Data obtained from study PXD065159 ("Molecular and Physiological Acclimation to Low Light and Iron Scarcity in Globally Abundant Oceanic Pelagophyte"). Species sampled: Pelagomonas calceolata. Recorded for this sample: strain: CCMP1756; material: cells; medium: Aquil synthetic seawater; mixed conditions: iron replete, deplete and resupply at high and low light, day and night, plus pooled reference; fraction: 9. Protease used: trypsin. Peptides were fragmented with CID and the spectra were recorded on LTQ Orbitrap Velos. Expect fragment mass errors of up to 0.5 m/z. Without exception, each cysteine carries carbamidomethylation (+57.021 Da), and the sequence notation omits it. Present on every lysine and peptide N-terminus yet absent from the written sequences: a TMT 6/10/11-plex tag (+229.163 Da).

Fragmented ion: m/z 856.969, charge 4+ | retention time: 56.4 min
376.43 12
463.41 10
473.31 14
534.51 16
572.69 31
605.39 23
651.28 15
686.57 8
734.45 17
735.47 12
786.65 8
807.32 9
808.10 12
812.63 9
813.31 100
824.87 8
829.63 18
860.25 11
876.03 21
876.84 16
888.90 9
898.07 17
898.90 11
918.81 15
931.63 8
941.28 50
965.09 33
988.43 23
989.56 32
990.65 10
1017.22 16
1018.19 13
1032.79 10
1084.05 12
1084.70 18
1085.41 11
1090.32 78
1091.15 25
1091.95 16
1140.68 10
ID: TGIQSLREGEFTSDNVKDAALEAASK - 0.90
Chemical formula: C139[13C]12H249N36[15N]3O50 | Backbone bonds with an ion: 9 of 25 | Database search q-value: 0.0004 | Protein match: ENTH domain-containing protein (PCAL00307_LOCUS8339, A0A7S3ZSW3) | Position in protein: 83-108 | Protein's organism: Pelagomonas calceolata | Order not fixed by the main ion series: T1-L6, R7-E10, F11-D14, N15-A19, A20-L21
Matched peaks:
y1: 376.43
y2: 463.41
y3: 534.51
y4: 605.39
y5: 734.45
y7: 918.81
b6: 829.63
b10^2: 651.28
b14^2: 876.03
b22^3: 941.28
b24^3: 988.43
b6-17: 812.63
a3: 473.31
y8 or y15^2: 989.56